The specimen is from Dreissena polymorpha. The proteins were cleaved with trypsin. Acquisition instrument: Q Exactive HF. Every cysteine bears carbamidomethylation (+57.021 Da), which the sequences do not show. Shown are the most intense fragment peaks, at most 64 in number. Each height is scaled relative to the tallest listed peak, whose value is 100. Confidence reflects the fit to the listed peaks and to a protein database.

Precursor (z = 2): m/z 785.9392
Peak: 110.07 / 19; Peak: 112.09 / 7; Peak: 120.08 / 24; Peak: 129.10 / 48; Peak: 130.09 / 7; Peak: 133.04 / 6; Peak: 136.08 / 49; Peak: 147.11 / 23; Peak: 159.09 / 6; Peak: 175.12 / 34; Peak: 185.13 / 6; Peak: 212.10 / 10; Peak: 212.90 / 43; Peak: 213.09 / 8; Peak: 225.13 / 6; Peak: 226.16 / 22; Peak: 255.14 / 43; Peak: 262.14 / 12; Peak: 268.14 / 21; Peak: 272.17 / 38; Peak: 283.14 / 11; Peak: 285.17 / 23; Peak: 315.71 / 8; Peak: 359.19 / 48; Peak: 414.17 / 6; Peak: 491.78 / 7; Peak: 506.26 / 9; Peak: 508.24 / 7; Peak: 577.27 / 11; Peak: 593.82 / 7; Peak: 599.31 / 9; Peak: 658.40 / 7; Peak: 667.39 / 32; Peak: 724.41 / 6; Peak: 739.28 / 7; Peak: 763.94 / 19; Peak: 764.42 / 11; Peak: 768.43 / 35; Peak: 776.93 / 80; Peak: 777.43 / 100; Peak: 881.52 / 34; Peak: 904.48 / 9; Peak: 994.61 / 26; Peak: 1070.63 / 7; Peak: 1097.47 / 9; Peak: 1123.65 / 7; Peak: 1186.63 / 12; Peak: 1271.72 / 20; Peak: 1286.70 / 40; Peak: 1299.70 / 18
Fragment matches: 175.12 = y1; 272.17 = y2; 667.39 = y6; 768.43 = y7; 881.52 = y8; 994.61 = y9; 1123.65 = y10; 1286.70 = y11; 285.17 = b2; 577.27 = b4; 904.48 = b7; 1186.63 = b10; 593.82 = b10++; 1299.70 = b11; 255.14 = y2-NH3; 268.14 = b2-NH3; 776.93 = p-H2O++; 777.43 = p-NH3++; 185.13 = int. AI; 212.10 = int. PN; 283.14 = int. PNA; 112.09 = Imm-R-NH3; 136.08 = Imm-Y
Interpretation: QRYEILTPNAIPR
Confidence: very high, 99%
Modified residues: none; Elemental formula: C70H115N21O20; Calculated mass: 1569.8627 Da; Precursor mass error: +0.7 ppm; Bonds covered: 9 of 12; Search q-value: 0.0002; Source protein: Myosin motor domain-containing protein (DPMN_026642, A0A9D4RDQ0); Position in protein: 619-631; Measured neutral mass: 1569.864 Da